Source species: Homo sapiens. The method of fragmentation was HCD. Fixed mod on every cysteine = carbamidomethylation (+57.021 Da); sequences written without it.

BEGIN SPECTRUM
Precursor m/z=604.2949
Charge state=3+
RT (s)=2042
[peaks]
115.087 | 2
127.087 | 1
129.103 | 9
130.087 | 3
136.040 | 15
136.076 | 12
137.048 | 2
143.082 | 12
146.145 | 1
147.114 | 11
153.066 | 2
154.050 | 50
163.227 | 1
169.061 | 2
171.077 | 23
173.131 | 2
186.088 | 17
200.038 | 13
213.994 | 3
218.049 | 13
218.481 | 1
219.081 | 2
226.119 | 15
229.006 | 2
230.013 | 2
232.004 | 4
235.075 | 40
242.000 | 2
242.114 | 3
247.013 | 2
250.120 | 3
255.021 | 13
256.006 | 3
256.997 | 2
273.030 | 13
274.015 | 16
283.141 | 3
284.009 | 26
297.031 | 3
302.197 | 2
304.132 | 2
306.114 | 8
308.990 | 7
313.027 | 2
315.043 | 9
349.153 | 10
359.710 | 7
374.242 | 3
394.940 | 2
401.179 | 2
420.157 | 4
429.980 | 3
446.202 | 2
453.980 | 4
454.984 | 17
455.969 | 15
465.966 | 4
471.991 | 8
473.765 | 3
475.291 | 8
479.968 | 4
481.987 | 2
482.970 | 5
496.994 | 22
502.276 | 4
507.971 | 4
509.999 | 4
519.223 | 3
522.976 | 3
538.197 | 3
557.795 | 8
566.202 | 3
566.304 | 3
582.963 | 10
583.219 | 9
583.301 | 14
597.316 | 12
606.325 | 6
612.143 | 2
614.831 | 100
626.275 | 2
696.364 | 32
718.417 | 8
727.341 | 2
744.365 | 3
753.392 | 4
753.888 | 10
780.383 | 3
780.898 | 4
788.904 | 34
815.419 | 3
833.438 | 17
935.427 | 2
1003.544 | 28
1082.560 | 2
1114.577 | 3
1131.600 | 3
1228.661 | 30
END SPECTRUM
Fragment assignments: 147.114 = y1 +K | 374.242 = y3 +NI | 475.291 = y4 +T | 302.197 = y5^2 +K | 718.417 = y6 +D | 359.710 = y6^2 | 833.438 = y7 +D | 473.765 = y8^2 +L | 1003.544 = y9 +G | 502.276 = y9^2 | 1131.600 = y10 +Q | 566.304 = y10^2 | 1228.661 = y11 +P | 614.831 = y11^2 | 696.364 = y12^2 +Y | 753.392 = y13^2 +N | 788.904 = y14^2 +A | 235.075 = b2 +SM[Oxidation] | 306.114 = b3 +A | 420.157 = b4 +N | 583.219 = b5 +Y | 129.103 = y1-H2O | 130.087 = y1-NH3 | 815.419 = y7-H2O | 1114.577 = y10-NH3 | 557.795 = y10-NH3^2 | 606.325 = y11-NH3^2 | 780.383 = y14-NH3^2 | 171.077 = b2-CH4SO | 242.114 = b3-CH4SO | 519.223 = b5-CH4SO | 582.963 = precursor-CH4SO^3 | 186.088 = int. AN | 219.081 = int. M[Oxidation]A | 226.119 = int. PQ | 283.141 = int. PQG | 349.153 = int. ANY | 446.202 = int. ANYP | 136.076 = Y immonium | 583.301 = precursor-CH4SO^3 isotope
Plausible peptides:
* SM[Oxidation]ANYPQGLDDKTNIK | 99%
Calculated mass: 1809.8567 Da; Protein match: Neuritin (NRN1, Q9NPD7); Residues: 48-63; Organism: Homo sapiens; Stretches of unproven order: S1-M2, N14-I15